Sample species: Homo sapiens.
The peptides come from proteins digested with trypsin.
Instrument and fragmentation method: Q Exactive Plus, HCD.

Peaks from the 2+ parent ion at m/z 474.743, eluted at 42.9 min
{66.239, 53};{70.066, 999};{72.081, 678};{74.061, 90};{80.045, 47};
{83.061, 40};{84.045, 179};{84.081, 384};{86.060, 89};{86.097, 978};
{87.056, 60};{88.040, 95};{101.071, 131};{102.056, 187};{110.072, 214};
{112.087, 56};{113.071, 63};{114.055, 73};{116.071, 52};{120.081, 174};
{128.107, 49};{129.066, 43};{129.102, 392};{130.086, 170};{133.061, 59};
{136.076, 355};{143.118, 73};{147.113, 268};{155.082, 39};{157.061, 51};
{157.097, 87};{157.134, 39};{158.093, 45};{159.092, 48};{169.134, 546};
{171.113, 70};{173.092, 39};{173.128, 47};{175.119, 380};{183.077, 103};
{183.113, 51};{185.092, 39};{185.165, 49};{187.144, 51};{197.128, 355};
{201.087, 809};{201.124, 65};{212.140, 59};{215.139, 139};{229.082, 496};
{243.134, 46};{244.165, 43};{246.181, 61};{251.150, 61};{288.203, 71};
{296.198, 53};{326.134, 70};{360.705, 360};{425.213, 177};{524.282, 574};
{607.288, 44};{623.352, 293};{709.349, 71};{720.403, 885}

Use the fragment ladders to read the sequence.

Given a precursor m/z of 474.743 and a charge of 2+, the neutral mass equals 947.471 Da.

y ions: C-terminus first, starting mass water plus a proton (19.018):
y1 175.119: +156.101 = R
y3 425.213: +250.094 = a gap consistent with S + Y
y4 524.282: +99.069 = V
y5 623.352: +99.070 = V
y6 720.403: +97.051 = P
The gap from the last y ion to the whole peptide (MH+) is 228.08, which corresponds to a gap consistent with M + P, or N + N

From the N-terminus, the b series, with one proton (1.007) as its origin:
b1 114.055: +113.048 = S with the terminal +26.02
b2 229.082: +115.027 = D
b3 326.134: +97.052 = P

That gives [Delta:H(2)C(2)]-SDPVV<gap 250.094>R; these steps do not settle the rest.

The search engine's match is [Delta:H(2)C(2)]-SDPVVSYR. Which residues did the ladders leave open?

250.094 Da is SY, whose residues add up to 250.095.
Total: 947.471 Da calculated, 947.471 Da from the precursor.

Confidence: very likely
Labelled peaks: y(1)+ (175.119) | y(3)+ (425.213) | y(4)+ (524.282) | y(5)+ (623.352) | y(6)+ (720.403) | y(6)++ (360.705) | b(1)+ (114.055) | b(2)+ (229.082) | b(3)+ (326.134) | y(1)-NH3+ (158.093) | a(1)+ (86.060) | a(2)+ (201.087) | internal PV-CO (169.134) | internal PV (197.128) | internal PVV (296.198) | imm(P) (70.066) | imm(V) (72.081) | imm(D) (88.040) | imm(R-NH3) (112.087) | imm(Y) (136.076)